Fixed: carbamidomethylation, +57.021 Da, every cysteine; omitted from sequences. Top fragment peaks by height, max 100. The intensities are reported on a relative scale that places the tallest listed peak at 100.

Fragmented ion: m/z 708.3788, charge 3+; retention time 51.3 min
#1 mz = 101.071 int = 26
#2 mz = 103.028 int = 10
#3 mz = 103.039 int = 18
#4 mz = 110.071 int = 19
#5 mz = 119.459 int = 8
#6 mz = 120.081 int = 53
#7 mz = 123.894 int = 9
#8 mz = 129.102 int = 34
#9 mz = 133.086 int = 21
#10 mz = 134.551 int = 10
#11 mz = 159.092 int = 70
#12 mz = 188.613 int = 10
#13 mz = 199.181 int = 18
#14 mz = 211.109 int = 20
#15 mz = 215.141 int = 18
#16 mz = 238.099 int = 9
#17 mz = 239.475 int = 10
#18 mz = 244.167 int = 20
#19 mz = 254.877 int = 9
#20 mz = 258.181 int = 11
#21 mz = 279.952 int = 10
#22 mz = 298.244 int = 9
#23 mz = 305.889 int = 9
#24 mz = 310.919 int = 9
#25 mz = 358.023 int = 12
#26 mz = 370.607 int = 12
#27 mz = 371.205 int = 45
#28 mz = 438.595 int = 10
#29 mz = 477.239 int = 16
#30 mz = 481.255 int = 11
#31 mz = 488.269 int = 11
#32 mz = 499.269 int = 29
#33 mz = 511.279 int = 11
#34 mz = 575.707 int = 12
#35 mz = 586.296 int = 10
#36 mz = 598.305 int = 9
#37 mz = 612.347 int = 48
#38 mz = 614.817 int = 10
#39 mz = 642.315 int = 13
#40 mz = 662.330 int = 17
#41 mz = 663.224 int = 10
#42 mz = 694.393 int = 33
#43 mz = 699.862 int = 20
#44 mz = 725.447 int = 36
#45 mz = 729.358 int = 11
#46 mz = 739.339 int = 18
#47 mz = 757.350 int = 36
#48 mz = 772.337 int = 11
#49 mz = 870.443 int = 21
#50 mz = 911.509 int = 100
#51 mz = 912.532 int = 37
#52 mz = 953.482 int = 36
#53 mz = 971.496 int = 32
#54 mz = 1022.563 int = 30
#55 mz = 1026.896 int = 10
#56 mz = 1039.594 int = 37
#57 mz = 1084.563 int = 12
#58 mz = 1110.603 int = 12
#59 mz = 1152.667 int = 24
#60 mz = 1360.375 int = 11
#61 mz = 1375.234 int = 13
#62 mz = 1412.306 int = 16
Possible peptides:
* [Acetyl]-EKDNIDITLQWLIQHSK (99%)
Theoretical neutral mass: 2122.1059 Da; Matched intensity: 57%; Backbone bonds with an ion: 10 of 16; Order not fixed by the main ion series: E1-I5, H15-K17
Peak labels:
101.071 → imm. Q
110.071 → imm. H
129.102 → y1-H2O
159.092 → imm. W
371.205 → y3
477.239 → b8-H2O^2
481.255 → y4-H2O
499.269 → y4
511.279 → y8-H2O^2
598.305 → b10-NH3^2
612.347 → y5
642.315 → b5
699.862 → b11^2
725.447 → y6
739.339 → b6-H2O
757.350 → b6
870.443 → b7
911.509 → y7
953.482 → b8-H2O
971.496 → b8
1022.563 → y8-NH3
1039.594 → y8
1084.563 → b9
1152.667 → y9

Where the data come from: Sampled organism(s): Homo sapiens. The protease here was trypsin. MS2 fragmentation method: HCD.